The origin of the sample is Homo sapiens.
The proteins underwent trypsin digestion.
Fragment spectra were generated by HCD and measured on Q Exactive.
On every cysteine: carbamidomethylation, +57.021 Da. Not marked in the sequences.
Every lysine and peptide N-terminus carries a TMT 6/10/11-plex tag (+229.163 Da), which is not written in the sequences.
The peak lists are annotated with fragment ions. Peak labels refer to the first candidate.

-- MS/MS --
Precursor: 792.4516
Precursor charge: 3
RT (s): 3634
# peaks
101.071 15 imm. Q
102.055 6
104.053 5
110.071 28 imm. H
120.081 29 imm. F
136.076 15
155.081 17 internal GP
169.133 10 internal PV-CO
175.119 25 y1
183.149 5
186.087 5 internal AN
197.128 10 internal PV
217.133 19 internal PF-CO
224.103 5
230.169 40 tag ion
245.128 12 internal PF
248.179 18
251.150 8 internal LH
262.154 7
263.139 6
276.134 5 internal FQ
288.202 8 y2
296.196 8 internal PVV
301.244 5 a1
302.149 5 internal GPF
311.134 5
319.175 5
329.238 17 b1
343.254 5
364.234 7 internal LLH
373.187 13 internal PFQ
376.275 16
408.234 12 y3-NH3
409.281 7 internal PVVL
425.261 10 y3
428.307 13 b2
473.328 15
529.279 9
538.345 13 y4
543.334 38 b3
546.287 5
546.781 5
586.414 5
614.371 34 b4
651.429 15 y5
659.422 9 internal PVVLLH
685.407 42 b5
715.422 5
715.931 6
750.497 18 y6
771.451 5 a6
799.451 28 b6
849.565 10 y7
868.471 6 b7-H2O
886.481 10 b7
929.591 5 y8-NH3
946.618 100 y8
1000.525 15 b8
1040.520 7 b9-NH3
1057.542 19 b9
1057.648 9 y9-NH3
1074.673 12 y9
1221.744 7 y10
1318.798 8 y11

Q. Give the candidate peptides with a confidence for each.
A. VVDAANSNGPFQPVVLLHIR
Chance of being right: 99%

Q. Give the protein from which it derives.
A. Serine/threonine-protein phosphatase 2A 56 kDa regulatory subunit gamma isoform (PPP2R5C, Q13362), residues 12 to 31.

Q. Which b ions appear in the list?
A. b1, b2, b3, b4, b5, b6, b7, b8 and b9.